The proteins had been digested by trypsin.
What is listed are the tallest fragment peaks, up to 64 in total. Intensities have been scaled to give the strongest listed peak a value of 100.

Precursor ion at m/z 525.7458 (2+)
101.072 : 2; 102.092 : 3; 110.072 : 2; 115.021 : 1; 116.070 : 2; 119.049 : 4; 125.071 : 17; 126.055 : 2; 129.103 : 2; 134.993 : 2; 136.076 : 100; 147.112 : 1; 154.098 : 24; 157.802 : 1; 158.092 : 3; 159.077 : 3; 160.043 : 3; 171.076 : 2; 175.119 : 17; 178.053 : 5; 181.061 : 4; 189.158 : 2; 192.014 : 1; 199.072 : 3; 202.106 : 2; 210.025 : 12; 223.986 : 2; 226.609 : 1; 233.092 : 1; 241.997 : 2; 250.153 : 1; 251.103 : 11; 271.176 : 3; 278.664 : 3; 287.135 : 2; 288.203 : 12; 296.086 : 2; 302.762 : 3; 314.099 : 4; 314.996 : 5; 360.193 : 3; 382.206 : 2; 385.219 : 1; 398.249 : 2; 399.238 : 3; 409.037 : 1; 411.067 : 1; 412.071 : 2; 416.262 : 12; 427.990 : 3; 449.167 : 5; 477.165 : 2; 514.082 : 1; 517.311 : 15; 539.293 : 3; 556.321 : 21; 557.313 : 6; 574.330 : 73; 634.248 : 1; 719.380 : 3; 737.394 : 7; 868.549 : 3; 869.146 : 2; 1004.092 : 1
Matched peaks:
  101.072 imm Q
  136.076 imm Y
  158.092 y1-NH3
  159.077 int GT
  171.076 a2
  175.119 y1
  181.061 b2-H2O
  199.072 b2
  250.153 y4-H2O 2+
  271.176 y2-NH3
  278.664 y5-H2O 2+
  287.135 int GTQ
  288.203 y2
  296.086 b3-H2O
  314.099 b3
  360.193 y6-H2O 2+
  398.249 y3-H2O
  399.238 y3-NH3
  416.262 y3
  449.167 a4
  477.165 b4
  517.311 y4
  556.321 y5-H2O
  574.330 y5
  719.380 y6-H2O
  737.394 y6
Rank 1: (pyro)-QSDYGTQLR [0.99]
Bonds covered: 7 of 8
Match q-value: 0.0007
Observed mass: 1049.477 Da
Order not shown by the fragments: Q1-S2